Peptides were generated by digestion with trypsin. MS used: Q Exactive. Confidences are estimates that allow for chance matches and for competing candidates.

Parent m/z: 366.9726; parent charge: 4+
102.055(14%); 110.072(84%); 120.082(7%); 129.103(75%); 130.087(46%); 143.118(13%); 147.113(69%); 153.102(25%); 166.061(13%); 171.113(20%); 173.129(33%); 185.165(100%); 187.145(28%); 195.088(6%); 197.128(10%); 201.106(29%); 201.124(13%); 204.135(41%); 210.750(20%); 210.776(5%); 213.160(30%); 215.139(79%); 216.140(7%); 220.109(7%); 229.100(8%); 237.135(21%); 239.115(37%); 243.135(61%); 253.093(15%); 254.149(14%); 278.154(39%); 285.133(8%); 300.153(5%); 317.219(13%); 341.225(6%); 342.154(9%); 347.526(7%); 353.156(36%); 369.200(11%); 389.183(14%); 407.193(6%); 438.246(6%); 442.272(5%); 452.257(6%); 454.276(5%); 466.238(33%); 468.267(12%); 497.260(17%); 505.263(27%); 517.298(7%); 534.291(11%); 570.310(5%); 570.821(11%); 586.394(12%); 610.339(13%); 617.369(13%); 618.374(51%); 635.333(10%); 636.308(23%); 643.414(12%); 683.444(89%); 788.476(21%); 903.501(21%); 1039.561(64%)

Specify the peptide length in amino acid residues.
Peptide length = 13 residues.

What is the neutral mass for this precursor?
By the relation M = (m/z − 1.00728) × 4, M is 1463.861 Da.

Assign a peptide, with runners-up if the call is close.
IVLVHDGARPFIK, very strong

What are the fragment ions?
| m/z | ion |
|---|---|
| 147.113 | y1 |
| 204.135 | y3++ |
| 788.476 | y7 |
| 903.501 | y8 |
| 452.257 | y8++ |
| 347.526 | y9+++ |
| 570.310 | y10++ |
| 213.160 | b2 |
| 129.103 | y1-H2O |
| 130.087 | y1-NH3 |
| 185.165 | a2 |
| 110.072 | imm H |
| 120.082 | imm F |